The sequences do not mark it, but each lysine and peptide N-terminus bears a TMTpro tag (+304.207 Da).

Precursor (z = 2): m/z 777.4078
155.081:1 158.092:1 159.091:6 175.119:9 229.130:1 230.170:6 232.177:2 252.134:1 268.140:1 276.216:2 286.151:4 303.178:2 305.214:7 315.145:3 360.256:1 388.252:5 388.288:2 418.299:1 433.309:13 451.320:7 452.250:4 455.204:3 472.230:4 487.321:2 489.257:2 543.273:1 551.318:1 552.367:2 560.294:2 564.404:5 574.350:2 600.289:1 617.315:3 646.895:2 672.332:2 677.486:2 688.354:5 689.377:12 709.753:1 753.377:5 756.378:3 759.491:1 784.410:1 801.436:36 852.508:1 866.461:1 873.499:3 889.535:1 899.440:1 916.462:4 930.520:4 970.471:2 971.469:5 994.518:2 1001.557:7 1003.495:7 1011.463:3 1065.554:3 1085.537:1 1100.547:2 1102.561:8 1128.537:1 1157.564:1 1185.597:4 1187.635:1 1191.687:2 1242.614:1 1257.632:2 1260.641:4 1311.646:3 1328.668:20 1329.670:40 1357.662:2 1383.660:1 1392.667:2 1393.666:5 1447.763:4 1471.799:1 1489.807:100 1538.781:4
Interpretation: M[Oxidation]VSDIAGAWQR, 99%
Molecular formula: C61[13C]7H109N17[15N]2O20S; Calculated mass: 1552.7993 Da; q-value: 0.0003; Protein: Alpha-actinin-2 (Actn2, Q9JI91); Position in protein: 367-377; Taxon: Mus musculus; Observed mass: 1552.801 Da; Order taken from the database: none
Explained peaks: [(158.092, "y1-NH3"), (159.091, "immonium W"), (175.119, "y1"), (286.151, "y2-NH3"), (303.178, "y2"), (305.214, "intact tag"), (315.145, "int(GAW)"), (452.250, "b1"), (472.230, "y3-NH3"), (487.321, "b2-CH4SO"), (489.257, "y3"), (543.273, "y4-NH3"), (551.318, "b2"), (560.294, "y4"), (574.350, "b3-CH4SO"), (600.289, "y5-NH3"), (617.315, "y5"), (688.354, "y6"), (689.377, "b4-CH4SO"), (753.377, "b4"), (784.410, "y7-NH3"), (801.436, "y7"), (866.461, "b5"), (873.499, "b6-CH4SO"), (899.440, "y8-NH3"), (916.462, "y8"), (930.520, "b7-CH4SO"), (994.518, "b7"), (1001.557, "b8-CH4SO"), (1003.495, "y9"), (1065.554, "b8"), (1085.537, "y10-NH3"), (1102.561, "y10"), (1187.635, "b9-CH4SO")]

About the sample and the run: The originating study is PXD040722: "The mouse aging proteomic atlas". The sample originates from Mus musculus. Experimental condition: strain: C57BL/6J; genotype: wild type; mixed in run: ages 6, 15, 24 and 30 months. The digesting enzyme was trypsin. Acquisition instrument: Orbitrap Fusion Lumos.